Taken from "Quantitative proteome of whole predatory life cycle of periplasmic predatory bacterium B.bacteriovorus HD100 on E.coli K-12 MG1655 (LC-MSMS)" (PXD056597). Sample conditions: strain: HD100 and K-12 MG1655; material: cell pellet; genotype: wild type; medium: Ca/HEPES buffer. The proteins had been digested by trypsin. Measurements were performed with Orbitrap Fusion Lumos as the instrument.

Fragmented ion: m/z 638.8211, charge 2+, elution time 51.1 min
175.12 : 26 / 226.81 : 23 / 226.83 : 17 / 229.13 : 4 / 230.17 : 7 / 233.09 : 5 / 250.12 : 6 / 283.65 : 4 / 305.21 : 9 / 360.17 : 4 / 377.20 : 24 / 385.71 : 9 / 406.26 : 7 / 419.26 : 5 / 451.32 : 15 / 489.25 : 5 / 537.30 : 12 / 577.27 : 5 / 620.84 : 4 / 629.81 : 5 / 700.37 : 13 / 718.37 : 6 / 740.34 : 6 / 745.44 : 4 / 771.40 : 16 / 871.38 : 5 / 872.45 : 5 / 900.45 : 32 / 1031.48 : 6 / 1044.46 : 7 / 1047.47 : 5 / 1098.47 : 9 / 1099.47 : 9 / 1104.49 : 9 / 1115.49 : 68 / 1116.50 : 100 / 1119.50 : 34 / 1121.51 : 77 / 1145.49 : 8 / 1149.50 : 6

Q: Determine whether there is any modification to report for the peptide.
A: Yes, the peptide has a TMTpro tag on the N-terminus.

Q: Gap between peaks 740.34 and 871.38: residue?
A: A gap of 131.04 fits methionine (M), residue mass 131.04.

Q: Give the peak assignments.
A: y1 (175.12), y3 (377.20), y5 (577.27), y6 (740.34), y7 (871.38), b1 (406.26), b2 (537.30), b3 (700.37), b4 (771.40), b5 (900.45), b6 (1031.48), y2-NH3 (229.13), y3-NH3 (360.17), a5 (872.45), p-H2O 2+ (629.81), tag ion (305.21)

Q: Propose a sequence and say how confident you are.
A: [TMTpro]-TMYAEMAR
Conf.: 99%

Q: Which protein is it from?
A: Uncharacterized protein (Bd2781, Q6MJJ6), residues 235 to 242.

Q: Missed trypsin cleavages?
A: None.